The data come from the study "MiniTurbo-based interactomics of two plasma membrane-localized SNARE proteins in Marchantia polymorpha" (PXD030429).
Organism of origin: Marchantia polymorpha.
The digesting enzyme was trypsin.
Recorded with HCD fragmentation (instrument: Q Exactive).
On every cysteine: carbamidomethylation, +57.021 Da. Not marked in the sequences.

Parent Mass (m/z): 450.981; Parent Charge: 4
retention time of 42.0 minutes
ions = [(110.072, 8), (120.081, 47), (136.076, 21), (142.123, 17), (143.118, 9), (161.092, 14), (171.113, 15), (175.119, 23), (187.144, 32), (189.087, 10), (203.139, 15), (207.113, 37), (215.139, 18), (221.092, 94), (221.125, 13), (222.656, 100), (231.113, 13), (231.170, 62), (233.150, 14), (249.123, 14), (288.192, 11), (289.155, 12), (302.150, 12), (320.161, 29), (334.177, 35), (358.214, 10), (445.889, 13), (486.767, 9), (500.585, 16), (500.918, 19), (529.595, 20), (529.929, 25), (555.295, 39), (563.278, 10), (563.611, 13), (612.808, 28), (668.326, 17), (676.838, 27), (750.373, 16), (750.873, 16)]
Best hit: ITSFQDHQEVGDIRR (secure, 99%)
Mods: none; Calculated mass: 1799.8915 Da; Cleavages seen: 10 of 14; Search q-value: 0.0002; Neutral mass: 1799.895 Da; Stretches of unproven order: Q8-E9, V10-D12, I13-R14
Ion assignments: 110.072: immonium H | 120.081: immonium F | 161.092: int TS-28 | 175.119: y1 | 187.144: a2 | 189.087: int TS | 215.139: b2 | 222.656: y3(2+) | 358.214: y6(2+) | 486.767: y8(2+) | 500.585: y12(3+) | 500.918: y12(3+) iso1 | 529.595: y13(3+) | 529.929: y13(3+) iso1 | 555.295: y9(2+) | 563.278: y14(3+) | 563.611: y14(3+) iso1 | 612.808: y10(2+) | 668.326: y11-17(2+) | 676.838: y11(2+) | 750.373: y12(2+) | 750.873: y12(2+) iso1